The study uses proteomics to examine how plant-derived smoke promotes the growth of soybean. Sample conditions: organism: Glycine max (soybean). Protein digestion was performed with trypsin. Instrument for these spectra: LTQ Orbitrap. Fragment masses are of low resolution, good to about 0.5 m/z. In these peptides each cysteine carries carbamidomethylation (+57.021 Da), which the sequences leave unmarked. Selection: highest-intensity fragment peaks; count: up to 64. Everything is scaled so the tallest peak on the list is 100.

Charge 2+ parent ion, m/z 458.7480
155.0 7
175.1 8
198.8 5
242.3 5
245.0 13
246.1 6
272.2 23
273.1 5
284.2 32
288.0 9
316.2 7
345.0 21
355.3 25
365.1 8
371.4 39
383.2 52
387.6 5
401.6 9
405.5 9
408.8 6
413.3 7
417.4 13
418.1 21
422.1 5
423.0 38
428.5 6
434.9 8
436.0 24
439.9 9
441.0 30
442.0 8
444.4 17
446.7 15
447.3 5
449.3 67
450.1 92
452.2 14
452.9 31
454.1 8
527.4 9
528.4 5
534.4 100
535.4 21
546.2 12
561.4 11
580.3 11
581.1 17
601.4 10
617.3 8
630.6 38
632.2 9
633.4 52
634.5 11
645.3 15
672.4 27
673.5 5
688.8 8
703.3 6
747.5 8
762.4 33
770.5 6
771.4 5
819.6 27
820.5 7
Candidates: {"PGEVYVPR": "90%", "ALADYVHK": "5%"}
Modifications: none | Calculated monoisotopic mass: 915.4814 Da | Precursor error: +0.0 ppm | Matched intensity: 45% | Backbone bonds with an ion: 7 of 7 | Precursor neutral mass: 915.481 Da | Order not shown by the fragments: none
Ions assigned for the first candidate:
  155.0 b2
  175.1 y1
  272.2 y2
  284.2 b3
  371.4 y3
  383.2 b4
  450.1 precursor-H2O 2+
  534.4 y4
  535.4 y4 iso1
  546.2 b5
  633.4 y5
  634.5 y5 iso1
  645.3 b6
  762.4 y6
  819.6 y7
  820.5 y7 iso1